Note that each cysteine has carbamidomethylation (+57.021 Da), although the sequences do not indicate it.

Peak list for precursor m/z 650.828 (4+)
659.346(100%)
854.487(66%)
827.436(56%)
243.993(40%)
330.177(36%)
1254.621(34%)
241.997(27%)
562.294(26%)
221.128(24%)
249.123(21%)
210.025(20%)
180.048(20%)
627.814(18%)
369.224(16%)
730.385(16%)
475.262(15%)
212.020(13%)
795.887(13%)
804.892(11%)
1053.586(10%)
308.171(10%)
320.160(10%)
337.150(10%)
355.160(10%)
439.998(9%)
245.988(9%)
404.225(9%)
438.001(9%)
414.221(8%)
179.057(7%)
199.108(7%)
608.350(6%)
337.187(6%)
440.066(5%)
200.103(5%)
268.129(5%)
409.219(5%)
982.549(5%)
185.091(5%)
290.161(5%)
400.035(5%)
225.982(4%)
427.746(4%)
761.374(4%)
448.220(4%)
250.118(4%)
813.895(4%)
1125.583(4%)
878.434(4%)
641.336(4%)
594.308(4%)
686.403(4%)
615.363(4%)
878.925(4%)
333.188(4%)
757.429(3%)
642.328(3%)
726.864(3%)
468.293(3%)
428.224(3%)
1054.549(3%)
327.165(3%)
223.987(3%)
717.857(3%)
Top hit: GLHTFIRDNAEPTSSFPAPSAATGR (very strong, 99%)
Molecular formula: C113H174N34O37
Explained intensity: 54%
Bond coverage: 14 of 24
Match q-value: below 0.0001
Precursor neutral mass: 2599.283 Da
Peak identities: 185.091 is internal PS, 199.108 is internal PT, 221.128 is internal TF-CO, 249.123 is internal TF, 290.161 is b_3-H2O, 308.171 is b_3, 327.165 is internal APSA, 330.177 is y_7++, 333.188 is y_3, 404.225 is y_4, 409.219 is b_4, 414.221 is y_9++, 475.262 is y_5, 562.294 is y_6, 627.814 is b_11++, 641.336 is y_7-H2O, 659.346 is y_7, 717.857 is b_13-H2O++, 726.864 is b_13++, 730.385 is y_8, 761.374 is b_14-H2O++, 804.892 is b_15-H2O++, 813.895 is b_15++, 827.436 is y_9, 878.925 is b_16-NH3++, 1054.549 is b_9, 1125.583 is b_10, 1254.621 is b_11

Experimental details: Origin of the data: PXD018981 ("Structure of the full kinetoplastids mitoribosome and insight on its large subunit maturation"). The study's record names Leishmania tarentolae and Trypanosoma cruzi cruzi. Protein digestion was performed with trypsin. How were the spectra acquired? On Q Exactive, using HCD.